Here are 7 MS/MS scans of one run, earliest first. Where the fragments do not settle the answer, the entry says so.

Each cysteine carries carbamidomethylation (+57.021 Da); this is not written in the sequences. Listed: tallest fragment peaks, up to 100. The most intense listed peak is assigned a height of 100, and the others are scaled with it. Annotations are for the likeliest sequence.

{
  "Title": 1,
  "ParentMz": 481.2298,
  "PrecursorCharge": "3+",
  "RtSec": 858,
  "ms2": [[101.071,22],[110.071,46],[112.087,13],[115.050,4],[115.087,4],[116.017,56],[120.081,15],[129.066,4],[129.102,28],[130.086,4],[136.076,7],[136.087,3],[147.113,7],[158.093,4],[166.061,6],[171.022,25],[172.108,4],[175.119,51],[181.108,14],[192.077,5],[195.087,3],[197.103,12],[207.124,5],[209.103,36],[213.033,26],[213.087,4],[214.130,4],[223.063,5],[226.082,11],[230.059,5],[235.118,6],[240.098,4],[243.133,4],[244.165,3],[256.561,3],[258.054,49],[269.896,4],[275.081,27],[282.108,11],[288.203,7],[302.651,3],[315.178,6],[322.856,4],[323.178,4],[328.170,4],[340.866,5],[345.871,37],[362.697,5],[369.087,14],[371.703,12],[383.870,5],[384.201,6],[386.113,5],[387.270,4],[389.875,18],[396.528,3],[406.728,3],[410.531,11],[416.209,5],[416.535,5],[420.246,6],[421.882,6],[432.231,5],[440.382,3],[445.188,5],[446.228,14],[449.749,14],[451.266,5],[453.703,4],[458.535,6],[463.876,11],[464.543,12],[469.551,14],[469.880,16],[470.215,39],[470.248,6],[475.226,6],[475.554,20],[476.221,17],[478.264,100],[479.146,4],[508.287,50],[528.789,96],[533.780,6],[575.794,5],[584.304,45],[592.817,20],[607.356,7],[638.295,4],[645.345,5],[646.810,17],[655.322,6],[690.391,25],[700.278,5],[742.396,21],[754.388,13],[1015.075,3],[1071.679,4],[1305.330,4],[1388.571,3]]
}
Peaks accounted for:
175.12	y1
288.20	y2
451.27	y3
508.29	y4
645.35	y5
323.18	y5^2
742.40	y6
371.70	y6^2
449.75	y7^2
478.26	y8^2
528.79	y9^2
584.30	y10^2
389.88	y10^3
275.08	b2
386.11	b3
700.28	b6
158.09	y1-NH3
575.79	y10-NH3^2
258.05	b2-NH3
369.09	b3-NH3
475.23	p-H2O^3
475.55	p-NH3^3
195.09	int HG
207.12	int PH-CO
213.09	int Q[-17.0265]T
214.13	int GR
226.08	int NQ[-17.0265]
235.12	int PH
315.18	int TGR
110.07	immonium H
112.09	immonium R-NH3
136.08	immonium Y
Sequence: CNQ[-17.0265]TGRPHGYLR, 55%; CN[-17.0265]QTGRPHGYLR, 15%
Localization is not certain.

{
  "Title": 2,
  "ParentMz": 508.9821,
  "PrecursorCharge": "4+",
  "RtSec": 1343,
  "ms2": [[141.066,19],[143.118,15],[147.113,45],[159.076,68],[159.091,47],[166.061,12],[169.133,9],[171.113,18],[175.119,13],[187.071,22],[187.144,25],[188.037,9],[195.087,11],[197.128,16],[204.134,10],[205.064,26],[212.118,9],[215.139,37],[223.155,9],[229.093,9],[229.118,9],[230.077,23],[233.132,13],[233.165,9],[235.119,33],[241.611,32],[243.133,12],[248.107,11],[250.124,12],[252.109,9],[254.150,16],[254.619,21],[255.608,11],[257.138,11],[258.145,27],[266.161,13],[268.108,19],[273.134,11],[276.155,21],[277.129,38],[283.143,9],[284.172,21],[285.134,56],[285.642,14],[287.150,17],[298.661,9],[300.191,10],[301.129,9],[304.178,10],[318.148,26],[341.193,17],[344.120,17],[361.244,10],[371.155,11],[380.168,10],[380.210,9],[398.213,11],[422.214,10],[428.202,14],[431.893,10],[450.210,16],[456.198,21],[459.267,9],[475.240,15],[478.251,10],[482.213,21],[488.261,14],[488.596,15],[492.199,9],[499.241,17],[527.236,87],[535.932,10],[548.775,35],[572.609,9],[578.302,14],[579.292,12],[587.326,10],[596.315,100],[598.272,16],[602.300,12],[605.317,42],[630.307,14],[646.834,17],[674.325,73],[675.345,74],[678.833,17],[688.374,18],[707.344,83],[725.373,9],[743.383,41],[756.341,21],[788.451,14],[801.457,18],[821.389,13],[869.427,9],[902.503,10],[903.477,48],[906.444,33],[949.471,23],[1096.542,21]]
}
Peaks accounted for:
147.11	y1
284.17	y2
398.21	y3
596.32	y5
298.66	y5^2
743.38	y6
906.44	y7
285.13	b2
456.20	b4
527.24	b5
598.27	b6
266.16	y2-H2O
578.30	y5-H2O
579.29	y5-NH3
725.37	y6-H2O
255.61	b5-NH3^2
257.14	a2
428.20	a4
499.24	a5
344.12	int NN[+0.9840]N
380.17	int HGNA
450.21	int PTNH
159.09	immonium W
Sequence: FHGNAANN[+0.9840]NWYFPTNHK, 35%; FHGNAANNN[+0.9840]WYFPTNHK, 25%; FHGNAAN[+0.9840]NNWYFPTNHK, 25%

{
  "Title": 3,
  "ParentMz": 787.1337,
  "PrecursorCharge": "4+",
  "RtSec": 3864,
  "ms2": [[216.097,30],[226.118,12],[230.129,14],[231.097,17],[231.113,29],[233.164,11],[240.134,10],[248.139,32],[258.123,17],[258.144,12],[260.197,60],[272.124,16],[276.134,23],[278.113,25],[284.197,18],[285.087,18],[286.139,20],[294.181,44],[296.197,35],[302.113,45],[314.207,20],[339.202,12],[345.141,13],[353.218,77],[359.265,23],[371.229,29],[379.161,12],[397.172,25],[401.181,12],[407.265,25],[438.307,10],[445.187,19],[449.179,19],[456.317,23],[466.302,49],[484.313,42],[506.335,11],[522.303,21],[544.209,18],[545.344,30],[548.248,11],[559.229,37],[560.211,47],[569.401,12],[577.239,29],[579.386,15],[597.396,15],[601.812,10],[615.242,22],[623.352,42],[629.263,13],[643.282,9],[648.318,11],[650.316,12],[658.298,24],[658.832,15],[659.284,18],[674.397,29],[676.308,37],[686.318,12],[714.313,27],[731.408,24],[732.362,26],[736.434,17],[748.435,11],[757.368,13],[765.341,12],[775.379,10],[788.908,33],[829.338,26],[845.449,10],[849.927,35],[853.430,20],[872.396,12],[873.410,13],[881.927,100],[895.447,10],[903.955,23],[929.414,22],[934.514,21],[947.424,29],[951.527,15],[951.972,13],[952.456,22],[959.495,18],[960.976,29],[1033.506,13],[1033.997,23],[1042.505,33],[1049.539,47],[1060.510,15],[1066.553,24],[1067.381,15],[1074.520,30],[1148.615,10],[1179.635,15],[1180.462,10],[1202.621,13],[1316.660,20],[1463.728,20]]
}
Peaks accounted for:
260.20	y2
359.27	y3
545.34	y4
731.41	y6
845.45	y7
959.50	y8
1074.52	y9
1202.62	y10
601.81	y10^2
1316.66	y11
658.83	y11^2
1463.73	y12
732.36	y12^2
788.91	y13^2
853.43	y14^2
903.96	y15^2
960.98	y16^2
1042.51	y17^2
276.13	b2
577.24	b4
676.31	b5
775.38	b6
947.42	b8
1060.51	b9
650.32	y11-NH3^2
895.45	y15-NH3^2
951.97	y16-H2O^2
952.46	y16-NH3^2
1033.51	y17-H2O^2
1034.00	y17-NH3^2
258.12	b2-H2O
445.19	b3-NH3
559.23	b4-H2O
560.21	b4-NH3
658.30	b5-H2O
659.28	b5-NH3
757.37	b6-H2O
872.40	b7-H2O
929.41	b8-H2O
248.14	a2
648.32	a5
216.10	int NT
231.10	int TE
272.12	int VDG
278.11	int YN
286.14	int DGL
302.11	int WD
345.14	int NTE
379.16	int YNT
401.18	int WDV
449.18	int FWD
548.25	int FWDV
Sequence: QFWDVVDGLYNTELFNKDNNGEWVLK at M+2, 99%

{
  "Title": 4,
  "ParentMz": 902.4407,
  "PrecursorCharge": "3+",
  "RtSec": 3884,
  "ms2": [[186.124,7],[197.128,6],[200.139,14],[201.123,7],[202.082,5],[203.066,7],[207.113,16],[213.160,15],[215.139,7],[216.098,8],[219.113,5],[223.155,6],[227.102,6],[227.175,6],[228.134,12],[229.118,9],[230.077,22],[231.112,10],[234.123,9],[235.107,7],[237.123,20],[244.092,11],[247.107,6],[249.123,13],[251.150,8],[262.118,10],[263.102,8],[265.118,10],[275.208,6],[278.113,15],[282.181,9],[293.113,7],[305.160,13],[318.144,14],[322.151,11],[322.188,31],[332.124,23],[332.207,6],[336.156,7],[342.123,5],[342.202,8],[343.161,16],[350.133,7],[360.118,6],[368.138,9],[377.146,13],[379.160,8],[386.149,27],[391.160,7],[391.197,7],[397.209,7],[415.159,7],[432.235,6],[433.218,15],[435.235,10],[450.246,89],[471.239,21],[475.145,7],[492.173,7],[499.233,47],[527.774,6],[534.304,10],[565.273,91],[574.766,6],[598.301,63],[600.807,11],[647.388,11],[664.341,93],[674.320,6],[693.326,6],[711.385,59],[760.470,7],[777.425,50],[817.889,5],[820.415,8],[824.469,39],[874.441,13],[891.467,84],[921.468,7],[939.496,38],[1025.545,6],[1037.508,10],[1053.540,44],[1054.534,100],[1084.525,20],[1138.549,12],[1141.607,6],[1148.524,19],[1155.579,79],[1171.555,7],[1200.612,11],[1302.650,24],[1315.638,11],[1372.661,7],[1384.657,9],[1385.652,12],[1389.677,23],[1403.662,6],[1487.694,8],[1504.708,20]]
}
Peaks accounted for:
322.19	y2
450.25	y3
565.27	y4
664.34	y5
777.43	y6
891.47	y7
1054.53	y8
527.77	y8^2
1155.58	y9
1302.65	y10
1389.68	y11
1504.71	y12
386.15	b3
499.23	b4
598.30	b5
711.39	b6
824.47	b7
939.50	b8
1053.54	b9
1200.61	b10
600.81	b10^2
1315.64	b11
305.16	y2-NH3
432.24	y3-H2O
433.22	y3-NH3
874.44	y7-NH3
1037.51	y8-NH3
1138.55	y9-NH3
1372.66	y11-NH3
322.15	b3-CH4SO
368.14	b3-H2O
435.24	b4-CH4SO
534.30	b5-CH4SO
647.39	b6-CH4SO
760.47	b7-CH4SO
1384.66	b12-H2O
1385.65	b12-NH3
693.33	b12-NH3^2
471.24	a4
1025.55	a9
200.14	int NL-CO
201.12	int LD-CO
202.08	int DN-CO
203.07	int DS
207.11	int SF-CO
213.16	int IV
216.10	int DQ-CO
223.16	int HI-CO
227.18	int LL
228.13	int NL
229.12	int LD
230.08	int DN
231.11	int FT-H2O
234.12	int NF-CO
235.11	int SF
237.12	int TY-CO
244.09	int DQ
247.11	int TY-H2O
249.12	int FT
251.15	int HI
262.12	int NF
263.10	int FD
265.12	int TY
278.11	int YN
318.14	int SFT-H2O
332.12	int FDS-H2O
336.16	int SFT
342.20	int LLD
343.16	int LDN
350.13	int FDS
377.15	int DNF
379.16	int TYN
391.16	int DQF
391.20	int YNL
492.17	int DNFD
Sequence: M[+15.9949]THIVLLDNFDSFTYNLVDQFR at M+1, 98%

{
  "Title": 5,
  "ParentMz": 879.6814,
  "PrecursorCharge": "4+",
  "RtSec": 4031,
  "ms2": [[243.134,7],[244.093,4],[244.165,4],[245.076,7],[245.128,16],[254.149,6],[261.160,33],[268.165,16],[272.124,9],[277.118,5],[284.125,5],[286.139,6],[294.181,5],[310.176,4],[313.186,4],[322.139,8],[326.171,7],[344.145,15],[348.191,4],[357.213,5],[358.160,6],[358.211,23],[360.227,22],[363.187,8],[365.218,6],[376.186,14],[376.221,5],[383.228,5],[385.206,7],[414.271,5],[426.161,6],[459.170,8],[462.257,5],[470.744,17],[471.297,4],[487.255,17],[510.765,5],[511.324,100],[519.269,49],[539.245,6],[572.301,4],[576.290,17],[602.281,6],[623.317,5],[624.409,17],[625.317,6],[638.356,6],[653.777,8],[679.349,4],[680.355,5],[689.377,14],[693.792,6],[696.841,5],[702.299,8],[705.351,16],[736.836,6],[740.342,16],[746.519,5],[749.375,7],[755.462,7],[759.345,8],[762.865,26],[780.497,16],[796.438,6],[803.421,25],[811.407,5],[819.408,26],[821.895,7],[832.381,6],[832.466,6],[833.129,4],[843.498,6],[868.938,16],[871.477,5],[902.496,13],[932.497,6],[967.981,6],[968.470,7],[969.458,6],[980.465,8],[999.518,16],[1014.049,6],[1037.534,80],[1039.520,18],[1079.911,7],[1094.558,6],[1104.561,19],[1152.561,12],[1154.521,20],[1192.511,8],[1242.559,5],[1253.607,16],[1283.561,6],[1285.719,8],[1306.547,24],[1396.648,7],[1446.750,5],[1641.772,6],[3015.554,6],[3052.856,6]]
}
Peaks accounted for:
519.27	y4
576.29	y5
689.38	y6
803.42	y7
470.74	y8^2
1037.53	y9
1152.56	y10
1253.61	y11
705.35	y13^2
762.87	y14^2
819.41	y15^2
868.94	y16^2
344.15	b3
459.17	b4
1192.51	b10
1306.55	b11
653.78	b11^2
702.30	b12^2
832.38	b14^2
696.84	y13-NH3^2
693.79	b12-NH3^2
272.12	int DGV
286.14	int LDG
358.21	int PLF
360.23	int FLV
385.21	int VLDG
471.30	int PLFL
Sequence: DLDDIM[+15.9949]DKTENPLFLVLDGVTDPHNLGACLR at M+3, 99%

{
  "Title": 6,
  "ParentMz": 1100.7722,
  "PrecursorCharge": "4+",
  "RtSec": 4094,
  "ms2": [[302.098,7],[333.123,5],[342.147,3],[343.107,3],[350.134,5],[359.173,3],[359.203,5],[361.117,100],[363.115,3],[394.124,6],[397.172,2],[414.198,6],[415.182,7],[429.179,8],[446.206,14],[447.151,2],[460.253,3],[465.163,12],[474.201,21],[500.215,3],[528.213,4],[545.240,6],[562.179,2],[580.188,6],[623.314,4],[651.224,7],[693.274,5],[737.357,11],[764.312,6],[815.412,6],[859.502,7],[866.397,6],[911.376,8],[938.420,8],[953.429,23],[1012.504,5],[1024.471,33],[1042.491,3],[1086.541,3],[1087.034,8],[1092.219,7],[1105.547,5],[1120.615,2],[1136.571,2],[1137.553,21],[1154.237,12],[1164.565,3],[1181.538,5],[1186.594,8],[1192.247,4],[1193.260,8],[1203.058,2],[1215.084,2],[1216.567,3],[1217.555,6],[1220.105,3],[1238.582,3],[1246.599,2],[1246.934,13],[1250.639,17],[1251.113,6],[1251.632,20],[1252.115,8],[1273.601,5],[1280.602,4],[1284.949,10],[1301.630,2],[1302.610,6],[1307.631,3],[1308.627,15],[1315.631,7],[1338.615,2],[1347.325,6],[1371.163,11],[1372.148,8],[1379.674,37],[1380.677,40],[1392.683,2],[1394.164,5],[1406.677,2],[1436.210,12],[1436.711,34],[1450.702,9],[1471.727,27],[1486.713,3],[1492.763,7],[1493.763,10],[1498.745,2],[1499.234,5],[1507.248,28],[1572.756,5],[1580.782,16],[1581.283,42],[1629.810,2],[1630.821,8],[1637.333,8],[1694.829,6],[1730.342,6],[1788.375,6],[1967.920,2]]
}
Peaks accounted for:
359.20	y3
460.25	y4
623.31	y5
737.36	y6
866.40	y7
953.43	y8
1024.47	y9
1137.55	y10
1250.64	y11
1379.67	y12
1492.76	y13
1629.81	y14
815.41	y14^2
1086.54	y18^2
1186.59	y20^2
1251.11	y21^2
1315.63	y22^2
1436.21	y24^2
1471.73	y25^2
1507.25	y26^2
1580.78	y27^2
1637.33	y28^2
1694.83	y29^2
1730.34	y30^2
1192.25	y31^3
1246.60	y32^3
1284.95	y33^3
1308.63	y34^3
361.12	b3
474.20	b4
545.24	b5
1371.16	y23-NH3^2
1498.75	y26-NH3^2
343.11	b3-H2O
528.21	b5-NH3
333.12	a3
446.21	a4
302.10	int DAD
350.13	int ADY
359.17	int MNI
394.12	int DYD
414.20	int NIAD
415.18	int DADL
465.16	int ADYD
1087.03	y18^2 13C
1246.93	y32^3 13C
1251.63	y11 13C
1380.68	y12 13C
1436.71	y24^2 13C
1493.76	y13 13C
1499.23	y26-NH3^2 13C
1581.28	y27^2 13C
1630.82	y14 13C
Sequence: DMNIADYDADLFAAIQEETVRQEEHIELIASENYTSPR at M+3, 99%

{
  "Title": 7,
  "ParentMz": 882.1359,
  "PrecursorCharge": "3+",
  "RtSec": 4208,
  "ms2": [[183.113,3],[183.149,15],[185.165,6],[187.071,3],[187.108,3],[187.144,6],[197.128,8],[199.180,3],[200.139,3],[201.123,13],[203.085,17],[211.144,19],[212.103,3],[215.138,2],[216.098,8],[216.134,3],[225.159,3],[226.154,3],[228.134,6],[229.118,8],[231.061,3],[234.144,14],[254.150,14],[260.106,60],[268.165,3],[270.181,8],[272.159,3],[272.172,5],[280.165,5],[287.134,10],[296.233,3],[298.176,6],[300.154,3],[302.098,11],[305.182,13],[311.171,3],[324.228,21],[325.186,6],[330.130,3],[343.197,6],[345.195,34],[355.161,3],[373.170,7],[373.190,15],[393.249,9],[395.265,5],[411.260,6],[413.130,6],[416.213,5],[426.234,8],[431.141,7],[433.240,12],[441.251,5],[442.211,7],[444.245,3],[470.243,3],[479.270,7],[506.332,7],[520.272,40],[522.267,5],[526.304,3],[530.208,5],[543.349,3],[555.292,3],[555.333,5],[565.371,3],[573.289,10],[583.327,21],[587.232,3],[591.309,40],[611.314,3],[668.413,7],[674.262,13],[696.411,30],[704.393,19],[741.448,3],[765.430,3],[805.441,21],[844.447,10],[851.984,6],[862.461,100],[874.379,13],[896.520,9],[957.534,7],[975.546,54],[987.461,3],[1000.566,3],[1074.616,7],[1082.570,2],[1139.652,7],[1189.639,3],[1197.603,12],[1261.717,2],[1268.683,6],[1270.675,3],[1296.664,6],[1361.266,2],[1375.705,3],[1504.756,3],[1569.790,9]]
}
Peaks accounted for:
234.14	y2
305.18	y3
433.24	y4
520.27	y5
591.31	y6
704.39	y7
805.44	y8
862.46	y9
975.55	y10
1074.62	y11
1189.64	y12
1375.71	y14
1504.76	y15
203.09	b2
260.11	b3
373.19	b4
470.24	b5
583.33	b6
696.41	b7
896.52	b9
1139.65	b12
1268.68	b13
1569.79	b16
216.13	y2-H2O
416.21	y4-NH3
844.45	y9-H2O
957.53	y10-H2O
479.27	y10-H2O^2
765.43	b8-H2O
345.20	a4
555.33	a6
668.41	a7
183.11	int IS-H2O
183.15	int LP-CO
187.07	int AD
187.14	int TL-CO
197.13	int TL-H2O
201.12	int IS
211.14	int LP
215.14	int TL
216.10	int SQ
229.12	int VE
231.06	int DD
254.15	int IGT-H2O
268.17	int GLP
270.18	int VIG
272.16	int IGT
287.13	int ASQ
300.15	int VEA
302.10	int ADD
324.23	int LPL
330.13	int DDV
343.20	int GTLA
373.17	int SGVE
411.26	int PLIS
431.14	int EADD
Sequence: AMGLPLISISGVEADDVIGTLASQASK at M+1, 99%

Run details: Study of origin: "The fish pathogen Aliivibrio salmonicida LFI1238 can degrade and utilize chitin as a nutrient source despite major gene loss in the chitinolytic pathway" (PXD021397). The sample under study is from Aliivibrio salmonicida LFI1238. Conditions of this sample: strain: LFI1238; medium: minimal medium with 1% beta-chitin as sole carbon source; time: mid-exponential phase. Digestion of the proteins employed trypsin. The measurements used Q Exactive as the mass spectrometer and HCD for fragmentation.